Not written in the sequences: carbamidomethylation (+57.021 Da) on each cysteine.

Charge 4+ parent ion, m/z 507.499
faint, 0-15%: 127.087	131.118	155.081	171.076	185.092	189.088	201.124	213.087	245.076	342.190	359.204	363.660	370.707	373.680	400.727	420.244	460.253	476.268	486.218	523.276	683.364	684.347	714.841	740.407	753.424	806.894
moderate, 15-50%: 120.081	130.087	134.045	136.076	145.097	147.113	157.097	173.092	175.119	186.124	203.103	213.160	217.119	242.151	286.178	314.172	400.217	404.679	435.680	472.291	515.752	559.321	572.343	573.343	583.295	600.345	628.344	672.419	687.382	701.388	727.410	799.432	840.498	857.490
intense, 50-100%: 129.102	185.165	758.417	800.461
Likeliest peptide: PSTEAIDDTKDTAVSHSPR
Estimated probability: 0.90
Modified residues: none | Residues the ladder does not order: P1-S2, T3-E4, D7-V14, S15-H16, S17-P18
Fragment matches: 175.119 (y1) | 359.204 (y3) | 583.295 (y5) | 714.841 (y13 2+) | 806.894 (y15 2+) | 185.092 (b2) | 486.218 (b5) | 157.097 (a2)

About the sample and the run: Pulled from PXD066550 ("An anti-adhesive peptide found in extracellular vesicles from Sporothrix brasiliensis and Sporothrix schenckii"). This one is from Sporothrix sp. EVs lyophilized, bead-lysed in 8 M urea, reduced (DTT), alkylated (iodoacetamide), trypsin-digested, stage-tip desalted; nanoLC C18 90-min gradient on Orbitrap Exploris 480, DDA with HCD. Proteolytic enzyme: trypsin. The measurements used Orbitrap Exploris 480 as the mass spectrometer and HCD for fragmentation.